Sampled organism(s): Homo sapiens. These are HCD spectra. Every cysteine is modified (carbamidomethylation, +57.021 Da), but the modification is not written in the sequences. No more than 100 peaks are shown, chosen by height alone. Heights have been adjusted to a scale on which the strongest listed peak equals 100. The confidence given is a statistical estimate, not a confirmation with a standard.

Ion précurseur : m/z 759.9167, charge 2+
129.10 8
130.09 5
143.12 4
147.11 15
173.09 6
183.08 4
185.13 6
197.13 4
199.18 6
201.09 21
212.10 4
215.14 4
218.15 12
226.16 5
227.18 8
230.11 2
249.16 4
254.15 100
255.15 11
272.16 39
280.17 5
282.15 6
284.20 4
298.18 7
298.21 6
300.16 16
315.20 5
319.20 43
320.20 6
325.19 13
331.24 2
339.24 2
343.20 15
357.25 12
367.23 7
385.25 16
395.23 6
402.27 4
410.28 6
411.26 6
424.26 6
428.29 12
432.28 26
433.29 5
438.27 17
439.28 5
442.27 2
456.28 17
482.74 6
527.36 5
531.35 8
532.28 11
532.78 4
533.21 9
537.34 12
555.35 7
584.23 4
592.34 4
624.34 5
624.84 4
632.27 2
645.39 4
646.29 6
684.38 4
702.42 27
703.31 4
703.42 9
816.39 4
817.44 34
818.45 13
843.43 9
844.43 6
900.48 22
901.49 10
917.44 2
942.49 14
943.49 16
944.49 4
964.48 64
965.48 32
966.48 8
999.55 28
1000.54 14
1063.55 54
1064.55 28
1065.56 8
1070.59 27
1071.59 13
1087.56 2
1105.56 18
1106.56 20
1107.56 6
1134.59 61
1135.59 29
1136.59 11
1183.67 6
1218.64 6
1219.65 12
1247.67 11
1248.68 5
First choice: GTLLAVM(+15.99)DGNVITAK - 99%
Modified residues: oxidation on M7
Calculated monoisotopic mass: 1517.8123 Da
Precursor mass error: +4.3 ppm
Protein's organism: Homo sapiens
Fragment annotation: 129.10 is y1-H2O+; 130.09 is y1-NH3+; 147.11 is y1+; 173.09 is internal TA; 185.13 is internal LA; 197.13 is internal TL-H2O; 199.18 is internal LL-CO; 215.14 is internal TL; 218.15 is y2+; 227.18 is internal LL; 254.15 is b3-H2O+; 255.15 is b3-H2O+ isotope; 272.16 is b3+; 284.20 is internal LAV; 298.21 is internal LLA; 319.20 is y3+; 320.20 is y3+ isotope; 343.20 is y7-NH3++; 357.25 is a4+; 367.23 is b4-H2O+; 385.25 is b4+; 428.29 is a5+; 432.28 is y4+; 433.29 is y4+ isotope; 438.27 is b5-H2O+; 456.28 is b5+; 482.74 is y9++; 527.36 is a6+; 531.35 is y5+; 532.28 is y10++; 532.78 is y10++ isotope; 537.34 is b6-H2O+; 555.35 is b6+; 592.34 is y12-CH4SO++; 624.34 is y12++; 624.84 is y12++ isotope; 645.39 is y6+; 684.38 is b7-H2O+; 702.42 is y7+; 703.42 is y7+ isotope; 817.44 is y8+; 818.45 is y8+ isotope; 900.48 is y9-CH4SO+; 901.49 is y9-CH4SO+ isotope; 964.48 is y9+; 965.48 is y9+ isotope; 966.48 is y9+ 2nd isotope; 999.55 is y10-CH4SO+; 1063.55 is y10+; 1064.55 is y10+ isotope; 1065.56 is y10+ 2nd isotope; 1070.59 is y11-CH4SO+; 1071.59 is y11-CH4SO+ isotope; 1087.56 is b11+; 1134.59 is y11+; 1135.59 is y11+ isotope; 1136.59 is y11+ 2nd isotope; 1183.67 is y12-CH4SO+; 1247.67 is y12+; 1248.68 is y12+ isotope